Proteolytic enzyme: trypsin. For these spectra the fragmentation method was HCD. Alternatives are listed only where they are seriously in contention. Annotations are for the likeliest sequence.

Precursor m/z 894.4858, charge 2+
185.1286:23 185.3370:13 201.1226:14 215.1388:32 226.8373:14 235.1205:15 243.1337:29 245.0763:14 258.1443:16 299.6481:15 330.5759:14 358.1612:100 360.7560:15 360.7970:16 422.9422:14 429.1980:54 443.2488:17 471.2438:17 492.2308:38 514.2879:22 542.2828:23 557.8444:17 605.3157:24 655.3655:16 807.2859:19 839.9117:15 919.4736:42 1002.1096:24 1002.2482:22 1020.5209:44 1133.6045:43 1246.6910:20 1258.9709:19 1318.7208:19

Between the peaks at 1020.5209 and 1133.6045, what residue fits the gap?
Delta = 113.0836; match: leucine or isoleucine (L/I) (residue mass 113.0841).

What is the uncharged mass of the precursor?
The expression (m/z − 1.00728) × 2 evaluates to 1786.957 Da.

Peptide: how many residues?
A total of 17 residues.

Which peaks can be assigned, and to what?
y4+ (492.2308); y5+ (605.3157); y9+ (919.4736); y10+ (1020.5209); y11+ (1133.6045); y12+ (1246.6910); b2+ (243.1337); b3+ (358.1612); b4+ (471.2438); b5+ (542.2828); b6+ (655.3655); y2-H2O+ (258.1443); a2+ (215.1388); a4+ (443.2488); a5+ (514.2879); int(IA) (185.1286); int(TV) (201.1226); int(ED) (245.0763); int(EDIA) (429.1980)

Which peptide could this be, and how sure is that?
- LEDIAILTGGTVISEEK: almost certain

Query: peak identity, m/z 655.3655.
The ion at m/z 655.3655 is b6+, corresponding to the first 6 residues (LEDIAI), charge 1+.

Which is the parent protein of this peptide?
Chaperonin GroEL (groEL, Q8KF02), residues 289 to 305.

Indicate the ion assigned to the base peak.
The ion b3+ accounts for m/z 358.1612: the first 3 residues (LED), charge 1+.

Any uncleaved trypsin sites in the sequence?
No site was missed.